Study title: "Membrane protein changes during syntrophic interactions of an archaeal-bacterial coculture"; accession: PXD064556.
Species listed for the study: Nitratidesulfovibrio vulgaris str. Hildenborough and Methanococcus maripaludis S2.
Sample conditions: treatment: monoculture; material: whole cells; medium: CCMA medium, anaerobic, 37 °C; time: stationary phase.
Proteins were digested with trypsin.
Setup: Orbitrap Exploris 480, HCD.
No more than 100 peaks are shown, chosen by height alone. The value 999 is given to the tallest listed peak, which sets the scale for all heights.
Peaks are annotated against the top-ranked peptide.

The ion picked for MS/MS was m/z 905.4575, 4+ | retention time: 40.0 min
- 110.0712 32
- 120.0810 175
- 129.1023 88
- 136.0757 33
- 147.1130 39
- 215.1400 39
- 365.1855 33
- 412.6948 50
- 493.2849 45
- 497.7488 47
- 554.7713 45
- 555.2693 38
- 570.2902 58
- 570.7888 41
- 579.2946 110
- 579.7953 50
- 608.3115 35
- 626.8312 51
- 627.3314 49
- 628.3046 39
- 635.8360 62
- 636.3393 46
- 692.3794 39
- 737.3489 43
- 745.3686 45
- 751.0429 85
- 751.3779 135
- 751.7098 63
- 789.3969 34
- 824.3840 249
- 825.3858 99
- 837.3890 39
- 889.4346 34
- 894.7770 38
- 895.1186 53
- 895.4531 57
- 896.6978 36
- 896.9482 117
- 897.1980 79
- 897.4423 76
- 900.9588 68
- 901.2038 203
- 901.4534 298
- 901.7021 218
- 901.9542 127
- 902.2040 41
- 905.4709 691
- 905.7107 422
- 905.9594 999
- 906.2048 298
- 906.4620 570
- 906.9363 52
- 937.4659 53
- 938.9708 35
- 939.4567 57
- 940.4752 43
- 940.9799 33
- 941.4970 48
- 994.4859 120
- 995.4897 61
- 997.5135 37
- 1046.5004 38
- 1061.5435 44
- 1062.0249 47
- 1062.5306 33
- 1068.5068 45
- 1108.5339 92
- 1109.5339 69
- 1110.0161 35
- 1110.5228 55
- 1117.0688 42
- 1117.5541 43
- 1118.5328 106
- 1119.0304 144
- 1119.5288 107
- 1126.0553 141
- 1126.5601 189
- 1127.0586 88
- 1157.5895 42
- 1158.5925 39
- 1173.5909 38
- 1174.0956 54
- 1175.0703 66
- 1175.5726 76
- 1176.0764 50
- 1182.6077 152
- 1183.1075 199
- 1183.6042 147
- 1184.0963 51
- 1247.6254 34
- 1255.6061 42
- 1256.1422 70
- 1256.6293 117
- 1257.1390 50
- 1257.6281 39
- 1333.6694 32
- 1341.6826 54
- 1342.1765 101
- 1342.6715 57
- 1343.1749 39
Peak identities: y1 +K 147.1130; y3 +MS 365.1855; y4 +K 493.2849; y5 +D 608.3115; y6 +E 737.3489; y7 +S 824.3840; y7^2+ 412.6948; y8 +L 937.4659; y9 +G 994.4859; y9^2+ 497.7488; y10 +N 1108.5339; y10^2+ 554.7713; y11 +F 1255.6061; y11^2+ 628.3046; y16^2+ 938.9708; y19^2+ +TEE 1118.5328; y20^2+ +L 1175.0703; b8 941.4970; b10 +TD 1157.5895; b10^2+ 579.2946; b11^2+ +L 635.8360; b12^2+ +L 692.3794; b16^2+ 940.4752; b18^2+ +LE 1061.5435; b19^2+ +E 1126.0553; b19^3+ 751.0429; b20^2+ +L 1182.6077; b21^2+ +F 1256.1422; b23^2+ +NG 1341.6826; b23^3+ 894.7770; y1-H2O 129.1023; y19-NH3^2+ 1110.0161; b10-H2O^2+ 570.2902; b11-H2O^2+ 626.8312; b19-H2O^2+ 1117.0688; b19-NH3^2+ 1117.5541; b20-H2O^2+ 1173.5909; b21-NH3^2+ 1247.6254; a2 215.1400; precursor-H2O^4+ 900.9588; precursor-NH3^4+ 901.2038; Imm-H 110.0712; Imm-F 120.0810; y10^2+ isotope 555.2693; b10-H2O^2+ isotope 570.7888; b10^2+ isotope 579.7953; b11-H2O^2+ isotope 627.3314; b11^2+ isotope 636.3393; b19^3+ isotope 751.3779; b19^3+ 2nd isotope 751.7098; y7 isotope 825.3858; b23^3+ isotope 895.1186; b23^3+ 2nd isotope 895.4531; precursor-NH3^4+ isotope 901.4534; precursor-NH3^4+ 2nd isotope 901.7021; precursor-NH3^4+ 3rd isotope 901.9542; b16^2+ isotope 940.9799; y9 isotope 995.4897; y10 isotope 1109.5339; y19-NH3^2+ isotope 1110.5228; y19^2+ isotope 1119.0304; y19^2+ 2nd isotope 1119.5288; b19^2+ isotope 1126.5601; b19^2+ 2nd isotope 1127.0586; b10 isotope 1158.5925; b20-H2O^2+ isotope 1174.0956; y20^2+ isotope 1175.5726; y20^2+ 2nd isotope 1176.0764; b20^2+ isotope 1183.1075; b20^2+ 2nd isotope 1183.6042; b20^2+ 3rd isotope 1184.0963; b23^2+ isotope 1342.1765; b23^2+ 2nd isotope 1342.6715; b23^2+ 3rd isotope 1343.1749
Possible sequences:
1. EIKREGLDTDLLTEEHLEELFNGLSEDKMSK [0.99]
Molecular formula: C155H252N40O57S
Calculated monoisotopic mass: 3617.7771 Da
Precursor error: +6.6 ppm
Backbone bonds with an ion: 18 of 30
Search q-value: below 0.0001
Protein match: Glutamyl-tRNA(Gln) amidotransferase subunit E (gatE, Q6LXT2)
Location: 510-540
Taxon: Methanococcus maripaludis
Neutral mass: 3617.801 Da